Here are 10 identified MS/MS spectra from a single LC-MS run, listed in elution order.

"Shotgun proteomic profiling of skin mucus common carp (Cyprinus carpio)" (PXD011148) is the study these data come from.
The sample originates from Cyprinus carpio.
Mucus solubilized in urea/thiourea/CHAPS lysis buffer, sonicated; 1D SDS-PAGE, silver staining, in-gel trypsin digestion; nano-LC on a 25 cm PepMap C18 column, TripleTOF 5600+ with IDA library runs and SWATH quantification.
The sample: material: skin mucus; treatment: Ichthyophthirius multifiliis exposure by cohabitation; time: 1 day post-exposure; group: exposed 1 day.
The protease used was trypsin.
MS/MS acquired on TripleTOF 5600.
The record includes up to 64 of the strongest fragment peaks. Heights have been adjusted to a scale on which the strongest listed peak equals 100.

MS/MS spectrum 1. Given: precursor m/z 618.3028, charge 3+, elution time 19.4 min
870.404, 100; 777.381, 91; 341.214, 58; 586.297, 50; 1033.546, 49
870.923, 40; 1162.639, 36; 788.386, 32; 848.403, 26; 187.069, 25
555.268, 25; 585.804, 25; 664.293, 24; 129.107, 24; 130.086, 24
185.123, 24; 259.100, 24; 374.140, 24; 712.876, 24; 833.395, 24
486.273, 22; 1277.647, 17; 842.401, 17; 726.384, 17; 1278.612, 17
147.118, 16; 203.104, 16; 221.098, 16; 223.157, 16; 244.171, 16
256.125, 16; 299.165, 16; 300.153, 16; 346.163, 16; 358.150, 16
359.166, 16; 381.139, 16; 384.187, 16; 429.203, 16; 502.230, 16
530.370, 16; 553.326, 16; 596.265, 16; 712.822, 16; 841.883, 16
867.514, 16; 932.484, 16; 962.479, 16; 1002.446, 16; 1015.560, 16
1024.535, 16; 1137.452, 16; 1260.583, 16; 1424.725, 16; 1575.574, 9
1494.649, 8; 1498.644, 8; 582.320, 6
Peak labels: y4 = 530.370 | y9 = 1033.546 | y11 +DE = 1277.647 | y12 +F = 1424.725 | y13 2+ +E = 777.381 | y14 2+ +E = 841.883 | y15 2+ +G = 870.404 | b3 +LGE = 300.153 | b4 +E = 429.203 | y1-NH3 = 130.086 | y9-H2O = 1015.560 | y11-NH3 = 1260.583 | y14-NH3 2+ = 833.395
Rank 1: LGEEFDETTADDRKVK
Estimated confidence: good
Explained intensity: 31%
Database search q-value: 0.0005
Measured neutral mass: 1851.887 Da

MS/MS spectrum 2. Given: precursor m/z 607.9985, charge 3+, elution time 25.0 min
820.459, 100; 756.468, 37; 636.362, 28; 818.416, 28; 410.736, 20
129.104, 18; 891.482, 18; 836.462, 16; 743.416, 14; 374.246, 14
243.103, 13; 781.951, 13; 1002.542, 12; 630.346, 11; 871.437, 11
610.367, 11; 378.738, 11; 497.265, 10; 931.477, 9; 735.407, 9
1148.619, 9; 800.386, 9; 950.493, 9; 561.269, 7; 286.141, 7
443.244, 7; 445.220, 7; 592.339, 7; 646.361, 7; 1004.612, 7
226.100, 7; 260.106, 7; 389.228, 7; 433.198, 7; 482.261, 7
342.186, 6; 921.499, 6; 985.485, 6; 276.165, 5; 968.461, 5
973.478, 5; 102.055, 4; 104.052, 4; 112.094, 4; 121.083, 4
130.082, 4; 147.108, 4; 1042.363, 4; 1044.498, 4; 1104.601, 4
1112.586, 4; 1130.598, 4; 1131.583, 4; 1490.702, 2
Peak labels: y7 = 820.459 | y7 2+ = 410.736 | y8 +A = 891.482 | y14 2+ = 781.951 | b2 +MQ = 260.106 | b7 = 818.416 | b8 +L = 931.477 | b9 +A = 1002.542 | y1-H2O = 129.104 | y7-CH4SO = 756.468 | y7-CH4SO 2+ = 378.738 | b7-H2O = 800.386 | b9-NH3 = 985.485 | PST internal = 286.141 | PSTM(ox)K internal = 561.269 | Imm-E = 102.055 | Imm-M = 104.052
Rank 1: MQKEITSLAPSTM(ox)KIK
Estimated confidence: good
Explained intensity: 52%
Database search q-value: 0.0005
Measured neutral mass: 1820.974 Da

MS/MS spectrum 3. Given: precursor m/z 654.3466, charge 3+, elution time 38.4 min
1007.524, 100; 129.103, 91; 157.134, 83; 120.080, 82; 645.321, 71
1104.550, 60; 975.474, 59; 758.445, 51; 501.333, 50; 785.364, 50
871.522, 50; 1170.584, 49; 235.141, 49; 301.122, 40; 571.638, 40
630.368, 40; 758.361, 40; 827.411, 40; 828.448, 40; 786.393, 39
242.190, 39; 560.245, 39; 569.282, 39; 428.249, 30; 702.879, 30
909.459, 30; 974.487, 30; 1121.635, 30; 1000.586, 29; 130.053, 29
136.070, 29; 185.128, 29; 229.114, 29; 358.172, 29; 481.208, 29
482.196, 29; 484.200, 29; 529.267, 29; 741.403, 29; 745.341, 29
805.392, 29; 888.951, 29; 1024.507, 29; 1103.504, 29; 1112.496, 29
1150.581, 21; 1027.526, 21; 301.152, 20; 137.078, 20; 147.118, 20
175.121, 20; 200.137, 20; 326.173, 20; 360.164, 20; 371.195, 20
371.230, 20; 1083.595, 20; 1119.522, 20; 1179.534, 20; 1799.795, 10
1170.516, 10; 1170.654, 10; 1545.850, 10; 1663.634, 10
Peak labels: y4 = 501.333 | y6 +QE = 758.445 | y7 +L = 871.522 | y8 +E = 1000.586 | y11 2+ +EKM(ox) = 702.879 | y14 2+ +KDE = 888.951 | b2 +AL = 185.128 | b4 +KD = 428.249 | y1-H2O = 129.103 | y3-NH3 = 371.230 | y6-NH3 = 741.403 | y9-CH4SO = 1083.595 | a2 = 157.134
Rank 1: ALKDEEKM(ox)ELQEIQLK
Estimated confidence: good
Explained intensity: 24%
Measured neutral mass: 1960.018 Da

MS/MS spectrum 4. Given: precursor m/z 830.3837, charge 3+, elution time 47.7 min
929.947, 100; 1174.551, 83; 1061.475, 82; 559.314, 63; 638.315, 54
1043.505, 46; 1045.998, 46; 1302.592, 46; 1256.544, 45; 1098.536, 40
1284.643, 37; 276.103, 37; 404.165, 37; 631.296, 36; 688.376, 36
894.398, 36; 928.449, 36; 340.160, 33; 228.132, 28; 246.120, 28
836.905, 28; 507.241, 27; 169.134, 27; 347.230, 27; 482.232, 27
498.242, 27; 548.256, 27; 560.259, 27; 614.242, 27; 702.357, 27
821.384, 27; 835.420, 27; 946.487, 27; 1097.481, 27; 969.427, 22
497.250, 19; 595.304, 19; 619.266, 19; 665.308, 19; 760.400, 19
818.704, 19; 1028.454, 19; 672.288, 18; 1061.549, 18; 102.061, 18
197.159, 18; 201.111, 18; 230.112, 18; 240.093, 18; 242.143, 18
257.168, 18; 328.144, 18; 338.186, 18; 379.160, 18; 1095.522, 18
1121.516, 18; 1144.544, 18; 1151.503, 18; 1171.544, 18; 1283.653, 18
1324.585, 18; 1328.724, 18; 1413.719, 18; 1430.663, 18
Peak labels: y6 = 688.376 | y9 +DEE = 1061.475 | y10 +L = 1174.551 | y12 +QQ = 1430.663 | y14 2+ +LE = 836.905 | y16 2+ +AD = 929.947 | y18 2+ +NI = 1043.505 | y20 2+ +QQ = 1171.544 | b2 +M(ox)Q = 276.103 | b3 +Q = 404.165 | b5 +NI = 631.296 | y8-H2O = 928.449 | y11-H2O = 1284.643 | y19-H2O 2+ = 1098.536 | b3-CH4SO = 340.160
Rank 1: M(ox)QQNIADLEQQLDEEEGARQK
Estimated confidence: good
Explained intensity: 36%
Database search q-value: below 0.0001
Measured neutral mass: 2488.129 Da

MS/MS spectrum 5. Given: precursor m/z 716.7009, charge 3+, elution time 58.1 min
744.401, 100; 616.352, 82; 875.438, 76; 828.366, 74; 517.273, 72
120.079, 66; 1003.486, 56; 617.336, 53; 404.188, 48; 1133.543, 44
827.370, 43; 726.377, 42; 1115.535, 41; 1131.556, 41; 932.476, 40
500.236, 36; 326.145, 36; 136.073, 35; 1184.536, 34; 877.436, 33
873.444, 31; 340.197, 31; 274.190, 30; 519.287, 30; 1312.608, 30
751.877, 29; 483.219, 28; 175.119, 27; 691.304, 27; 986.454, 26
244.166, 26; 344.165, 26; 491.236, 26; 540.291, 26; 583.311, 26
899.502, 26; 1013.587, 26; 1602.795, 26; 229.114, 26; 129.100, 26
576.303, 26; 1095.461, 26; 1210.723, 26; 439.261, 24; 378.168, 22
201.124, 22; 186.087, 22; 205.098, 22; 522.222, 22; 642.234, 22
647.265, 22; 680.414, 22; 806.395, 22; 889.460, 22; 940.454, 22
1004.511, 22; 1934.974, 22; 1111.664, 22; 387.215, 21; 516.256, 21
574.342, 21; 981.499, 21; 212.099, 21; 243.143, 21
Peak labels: y2 +PK = 244.166 | y4 +QF = 519.287 | y5 +G = 576.303 | y7 +ET = 806.395 | y8 +A = 877.436 | y10 +C(cam)F = 1184.536 | y11 +Q = 1312.608 | y16 2+ = 932.476 | b2 +AN = 186.087 | y1-H2O = 129.100 | y15-NH3 2+ = 875.438 | Imm-F = 120.079
Rank 1: ANVPNKVIQC(cam)FAETGQFPK
Estimated confidence: firm
Explained intensity: 20%
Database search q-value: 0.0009
Measured neutral mass: 2147.081 Da

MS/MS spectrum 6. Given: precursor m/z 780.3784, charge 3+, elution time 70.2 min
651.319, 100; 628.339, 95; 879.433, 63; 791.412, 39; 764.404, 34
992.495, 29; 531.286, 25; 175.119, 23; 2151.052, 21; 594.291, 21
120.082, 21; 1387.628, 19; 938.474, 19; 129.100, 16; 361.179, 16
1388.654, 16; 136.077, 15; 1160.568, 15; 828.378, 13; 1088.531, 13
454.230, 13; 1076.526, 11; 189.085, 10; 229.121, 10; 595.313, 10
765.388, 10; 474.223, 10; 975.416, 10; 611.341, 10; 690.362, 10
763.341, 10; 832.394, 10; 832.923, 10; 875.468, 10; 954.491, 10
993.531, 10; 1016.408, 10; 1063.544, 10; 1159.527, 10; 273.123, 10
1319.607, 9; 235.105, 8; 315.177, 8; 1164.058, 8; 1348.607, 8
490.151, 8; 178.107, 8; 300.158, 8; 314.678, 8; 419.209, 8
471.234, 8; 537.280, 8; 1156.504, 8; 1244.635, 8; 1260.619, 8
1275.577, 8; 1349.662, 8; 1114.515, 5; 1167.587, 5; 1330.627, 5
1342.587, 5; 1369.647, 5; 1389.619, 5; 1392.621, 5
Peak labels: y1 +R = 175.119 | y4 +TNF = 537.280 | y5 +G = 594.291 | y6 +G = 651.319 | y7 +L = 764.404 | y8 +D = 879.433 | y10 +AL = 1063.544 | y20 = 2151.052 | b2 +ST = 189.085 | b10 = 1016.408 | y3-NH3 = 419.209 | Imm-F = 120.082
Rank 1: STPDGTERGDFLALDLGGTNFR
Estimated confidence: good
Explained intensity: 33%
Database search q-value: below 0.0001
Measured neutral mass: 2338.113 Da

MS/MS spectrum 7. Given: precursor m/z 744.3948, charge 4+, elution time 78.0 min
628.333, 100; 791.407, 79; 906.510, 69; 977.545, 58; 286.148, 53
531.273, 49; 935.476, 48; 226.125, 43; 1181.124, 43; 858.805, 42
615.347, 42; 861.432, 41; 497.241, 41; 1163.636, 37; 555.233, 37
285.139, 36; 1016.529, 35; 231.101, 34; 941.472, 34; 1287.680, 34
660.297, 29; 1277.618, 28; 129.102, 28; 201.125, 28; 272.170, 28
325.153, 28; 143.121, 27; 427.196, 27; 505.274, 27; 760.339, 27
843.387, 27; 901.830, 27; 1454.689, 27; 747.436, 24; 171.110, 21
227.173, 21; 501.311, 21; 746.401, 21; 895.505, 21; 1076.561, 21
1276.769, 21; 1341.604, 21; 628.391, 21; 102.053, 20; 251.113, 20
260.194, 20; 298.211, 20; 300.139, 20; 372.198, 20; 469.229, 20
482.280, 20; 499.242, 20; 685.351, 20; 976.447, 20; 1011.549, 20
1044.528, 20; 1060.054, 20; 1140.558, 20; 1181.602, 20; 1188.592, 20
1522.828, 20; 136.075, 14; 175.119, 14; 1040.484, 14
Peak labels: y1 +R = 175.119 | y5 = 501.311 | y6 +N = 615.347 | y8 +YK = 906.510 | y9 +A = 977.545 | y11 +SV = 1163.636 | y18 2+ = 1016.529 | y19 2+ +S = 1060.054 | y21 2+ +EL = 1181.124 | y24 2+ +GGV = 1287.680 | y24 3+ = 858.805 | y26 3+ +TE = 935.476 | b2 +AV = 171.110 | y3-NH3 = 286.148 | b6-H2O = 497.241 | b11-NH3 = 1040.484 | b14-NH3 = 1454.689 | b18-NH3 2+ = 941.472 | a2 = 143.121 | YKNV internal = 505.274 | Imm-E = 102.053 | Imm-Y = 136.075
Rank 1: AVTEGGVELSNEERNLLSVAYKNVVGAR
Estimated confidence: good
Explained intensity: 38%
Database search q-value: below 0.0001
Measured neutral mass: 2973.550 Da

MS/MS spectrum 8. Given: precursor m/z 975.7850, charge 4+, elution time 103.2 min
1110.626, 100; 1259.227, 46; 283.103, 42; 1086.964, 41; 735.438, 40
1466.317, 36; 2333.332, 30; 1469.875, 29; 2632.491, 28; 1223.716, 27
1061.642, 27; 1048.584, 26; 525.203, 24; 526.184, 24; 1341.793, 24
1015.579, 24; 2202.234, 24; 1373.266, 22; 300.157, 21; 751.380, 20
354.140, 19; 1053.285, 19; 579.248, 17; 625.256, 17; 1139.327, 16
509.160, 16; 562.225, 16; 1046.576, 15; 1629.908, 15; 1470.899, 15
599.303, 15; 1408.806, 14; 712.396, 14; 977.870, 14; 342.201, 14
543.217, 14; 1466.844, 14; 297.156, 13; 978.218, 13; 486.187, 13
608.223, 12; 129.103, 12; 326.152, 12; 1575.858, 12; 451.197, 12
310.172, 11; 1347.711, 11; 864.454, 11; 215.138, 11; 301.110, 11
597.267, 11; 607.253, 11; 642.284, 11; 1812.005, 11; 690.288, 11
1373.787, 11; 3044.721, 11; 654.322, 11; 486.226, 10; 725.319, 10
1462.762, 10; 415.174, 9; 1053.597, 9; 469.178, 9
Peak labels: y2 +YK = 310.172 | y11 = 1341.793 | y12 +K = 1469.875 | y12 2+ = 735.438 | y19 2+ = 1110.626 | y20 +L = 2333.332 | y21 2+ +I = 1223.716 | y22 2+ +A = 1259.227 | y23 +D = 2632.491 | y24 2+ +L = 1373.266 | y25 2+ +A = 1408.806 | y26 2+ +D = 1466.317 | y26 3+ = 977.870 | y27 +L = 3044.721 | y27 3+ = 1015.579 | y28 3+ +L = 1053.285 | y29 2+ +T = 1629.908 | y29 3+ = 1086.964 | b3 +EGN = 301.110 | b5 +AN = 486.187 | b6 +G = 543.217 | b7 +V = 642.284 | y1-H2O = 129.103 | y18-NH3 2+ = 1053.597 | y19-H2O = 2202.234 | b3-H2O = 283.103 | b4-H2O = 354.140 | b6-H2O = 525.203 | b6-NH3 = 526.184 | b7-NH3 = 625.256 | b8-H2O = 725.319 | TL internal = 215.138 | LDA internal = 300.157 | LLD internal = 342.201 | PSRPTD internal = 654.322
Rank 1: EGNANGVTLLDALDAILPPSRPTDKPLRLPLQDVYK
Estimated confidence: good
Explained intensity: 67%
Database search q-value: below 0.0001
Measured neutral mass: 3899.111 Da

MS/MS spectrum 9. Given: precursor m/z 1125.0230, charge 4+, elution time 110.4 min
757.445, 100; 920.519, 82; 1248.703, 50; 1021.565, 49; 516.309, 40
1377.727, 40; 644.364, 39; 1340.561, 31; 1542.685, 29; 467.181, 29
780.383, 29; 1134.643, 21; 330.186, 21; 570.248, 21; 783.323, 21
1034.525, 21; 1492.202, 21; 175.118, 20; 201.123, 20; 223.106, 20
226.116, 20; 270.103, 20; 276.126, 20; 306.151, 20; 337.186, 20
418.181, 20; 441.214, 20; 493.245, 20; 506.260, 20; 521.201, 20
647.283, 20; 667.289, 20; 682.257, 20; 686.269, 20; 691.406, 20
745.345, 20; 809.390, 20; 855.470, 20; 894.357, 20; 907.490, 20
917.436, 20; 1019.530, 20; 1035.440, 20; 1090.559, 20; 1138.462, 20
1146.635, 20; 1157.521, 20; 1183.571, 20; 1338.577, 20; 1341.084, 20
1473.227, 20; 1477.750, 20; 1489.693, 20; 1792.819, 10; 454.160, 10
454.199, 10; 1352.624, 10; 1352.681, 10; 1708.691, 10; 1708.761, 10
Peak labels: y1 +R = 175.118 | y4 +LVE = 516.309 | y5 +Q = 644.364 | y6 +L = 757.445 | y7 +Y = 920.519 | y8 +T = 1021.565 | y9 +L = 1134.643 | y10 +N = 1248.703 | y11 +E = 1377.727 | b13 = 1542.685 | b23 2+ = 1340.561 | TYLQ internal = 506.260 | PNTQE internal = 570.248
Rank 1: GYFDEEMNKILSDPDDDTKGFFDPNTQENLTYLQLVER
Estimated confidence: good
Explained intensity: 38%
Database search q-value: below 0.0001
Measured neutral mass: 4496.063 Da

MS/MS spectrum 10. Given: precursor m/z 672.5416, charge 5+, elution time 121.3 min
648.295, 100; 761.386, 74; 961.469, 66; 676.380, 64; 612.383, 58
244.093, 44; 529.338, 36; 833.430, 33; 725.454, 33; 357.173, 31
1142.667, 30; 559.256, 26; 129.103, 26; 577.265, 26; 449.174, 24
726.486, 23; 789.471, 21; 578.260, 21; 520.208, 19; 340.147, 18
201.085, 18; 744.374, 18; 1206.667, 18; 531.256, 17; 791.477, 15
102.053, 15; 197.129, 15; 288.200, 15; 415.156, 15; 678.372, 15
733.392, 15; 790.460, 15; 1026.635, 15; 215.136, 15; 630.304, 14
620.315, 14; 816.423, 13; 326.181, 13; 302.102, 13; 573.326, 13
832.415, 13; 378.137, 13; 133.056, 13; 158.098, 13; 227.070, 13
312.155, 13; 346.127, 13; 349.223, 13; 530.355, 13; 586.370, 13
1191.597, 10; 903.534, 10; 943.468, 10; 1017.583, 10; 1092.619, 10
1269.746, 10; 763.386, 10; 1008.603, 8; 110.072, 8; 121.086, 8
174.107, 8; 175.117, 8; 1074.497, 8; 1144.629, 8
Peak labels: y1 +R = 175.117 | y2 +L = 288.200 | y4 +QL = 529.338 | y5 +M(ox) = 676.380 | y6 +I = 789.471 | b3 2+ +KAF = 174.107 | b5 +DD = 577.265 | b6 +A = 648.295 | b7 +I = 761.386 | b8 +A = 832.415 | b9 +E = 961.469 | y5-CH4SO = 612.383 | y11-CH4SO = 1269.746 | b5-H2O = 559.256 | b9-H2O = 943.468 | LDQ internal = 357.173 | Imm-E = 102.053
Rank 1: KAFDDAIAELDQLTEDSYKDSTLIM(ox)QLLR
Estimated confidence: good
Explained intensity: 44%
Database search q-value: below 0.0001
Measured neutral mass: 3357.672 Da